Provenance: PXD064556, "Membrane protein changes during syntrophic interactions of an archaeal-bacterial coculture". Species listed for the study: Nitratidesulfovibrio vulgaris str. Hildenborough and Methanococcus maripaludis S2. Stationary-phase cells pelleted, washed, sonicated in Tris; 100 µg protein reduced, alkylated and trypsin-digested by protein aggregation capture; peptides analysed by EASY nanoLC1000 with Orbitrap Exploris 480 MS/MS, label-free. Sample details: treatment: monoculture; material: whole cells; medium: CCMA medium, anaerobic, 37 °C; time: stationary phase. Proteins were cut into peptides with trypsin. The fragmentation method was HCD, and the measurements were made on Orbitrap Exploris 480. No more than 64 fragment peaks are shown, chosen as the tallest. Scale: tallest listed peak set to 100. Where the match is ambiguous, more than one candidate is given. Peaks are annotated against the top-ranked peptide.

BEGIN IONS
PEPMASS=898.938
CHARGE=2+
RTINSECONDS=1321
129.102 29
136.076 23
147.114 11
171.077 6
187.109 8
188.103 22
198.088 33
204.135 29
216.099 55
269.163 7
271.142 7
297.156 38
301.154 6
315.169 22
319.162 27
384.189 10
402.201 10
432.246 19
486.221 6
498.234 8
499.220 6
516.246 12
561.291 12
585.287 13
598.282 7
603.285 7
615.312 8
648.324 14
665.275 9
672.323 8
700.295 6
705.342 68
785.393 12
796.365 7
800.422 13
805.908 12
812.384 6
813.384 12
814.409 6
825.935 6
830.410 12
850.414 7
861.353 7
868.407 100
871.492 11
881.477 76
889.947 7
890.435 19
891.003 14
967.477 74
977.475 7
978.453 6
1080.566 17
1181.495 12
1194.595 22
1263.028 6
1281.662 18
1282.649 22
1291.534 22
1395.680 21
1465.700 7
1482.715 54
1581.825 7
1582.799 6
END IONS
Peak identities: 147.11 = y1, 204.14 = y2, 319.16 = y3, 432.25 = y4, 561.29 = y5, 648.32 = y6, 705.34 = y7, 868.41 = y8, 967.48 = y9, 1080.57 = y10, 1194.60 = y11, 1395.68 = y13, 1482.72 = y14, 216.10 = b2, 315.17 = b3, 402.20 = b4, 516.25 = b5, 603.29 = b6, 830.41 = b8, 129.10 = y1-H2O, 187.11 = y2-NH3, 301.15 = y3-H2O, 1465.70 = y14-NH3, 198.09 = b2-H2O, 297.16 = b3-H2O, 384.19 = b4-H2O, 498.23 = b5-H2O, 499.22 = b5-NH3, 700.30 = b7-NH3, 812.38 = b8-H2O, 813.38 = b8-NH3, 188.10 = a2, 889.95 = prec-H2O^2, 890.44 = prec-NH3^2, 136.08 = Imm-Y
Candidates: {"NTVSNSNIVYGSEIDGK": "very strong, 99%"}
Modified residues: none; Formula: C75H121N21O30; Theoretical neutral mass: 1795.8588 Da; Explained intensity: 70%; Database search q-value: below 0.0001; Source protein: Cellulose-binding, bacterial type (MMP0898, Q6LYT9); Position in protein: 895-911